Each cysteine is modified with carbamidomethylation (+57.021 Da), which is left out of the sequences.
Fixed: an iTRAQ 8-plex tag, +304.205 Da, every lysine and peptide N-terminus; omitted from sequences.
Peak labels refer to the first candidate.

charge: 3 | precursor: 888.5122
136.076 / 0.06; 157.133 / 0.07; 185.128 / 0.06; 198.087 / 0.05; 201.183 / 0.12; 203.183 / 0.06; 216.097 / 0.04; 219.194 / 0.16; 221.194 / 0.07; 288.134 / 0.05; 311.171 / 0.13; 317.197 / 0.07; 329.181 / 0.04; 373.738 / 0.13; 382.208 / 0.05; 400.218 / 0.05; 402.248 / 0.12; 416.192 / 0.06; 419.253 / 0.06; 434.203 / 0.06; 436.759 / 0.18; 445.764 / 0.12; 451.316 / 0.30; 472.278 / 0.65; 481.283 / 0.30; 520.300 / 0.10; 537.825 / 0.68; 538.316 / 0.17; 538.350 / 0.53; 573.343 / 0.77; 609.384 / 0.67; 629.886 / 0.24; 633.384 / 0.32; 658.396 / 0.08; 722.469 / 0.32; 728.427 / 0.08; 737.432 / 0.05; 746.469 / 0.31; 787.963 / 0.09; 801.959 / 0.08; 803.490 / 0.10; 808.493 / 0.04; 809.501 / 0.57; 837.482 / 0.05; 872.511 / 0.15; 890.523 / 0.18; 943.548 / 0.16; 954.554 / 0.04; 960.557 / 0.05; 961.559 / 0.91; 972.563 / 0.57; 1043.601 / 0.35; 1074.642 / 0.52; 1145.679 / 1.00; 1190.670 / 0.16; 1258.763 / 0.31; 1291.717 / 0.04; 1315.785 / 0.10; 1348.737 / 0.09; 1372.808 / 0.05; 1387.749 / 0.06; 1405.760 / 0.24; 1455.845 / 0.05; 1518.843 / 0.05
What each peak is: 136.076 Imm-Y, 157.133 int AI-CO, 185.128 int AI, 198.087 int GSA-H2O, 216.097 int GSA, 329.181 int IGSA, 419.253 b1, 451.316 y1, 520.300 b2, 538.350 y2, 609.384 y3, 633.384 b3, 722.469 y4, 746.469 b4, 803.490 b5, 809.501 y5, 872.511 b6-H2O, 890.523 b6, 943.548 b7-H2O, 954.554 y6-H2O, 961.559 b7, 972.563 y6, 1043.601 y7, 1074.642 b8, 1145.679 b9, 1190.670 y8, 1258.763 b10, 1291.717 y9, 1315.785 b11, 1348.737 y10, 1372.808 b12, 1387.749 y11-H2O, 1405.760 y11, 1455.845 b13-H2O, 1518.843 y12
ID: NTIIGSAIAIGGTFAYSLASK (confidence 0.99)
Chemical formula: C107[13C]14H199N29[15N]2O35; Theoretical neutral mass: 2662.5155 Da; Error: -0.3 ppm; Share of listed intensity explained: 65%; Precursor neutral mass: 2662.515 Da

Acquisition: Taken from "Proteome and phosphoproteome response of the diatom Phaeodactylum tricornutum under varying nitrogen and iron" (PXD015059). Sample: Phaeodactylum tricornutum. The peptides were measured on LTQ Orbitrap Velos.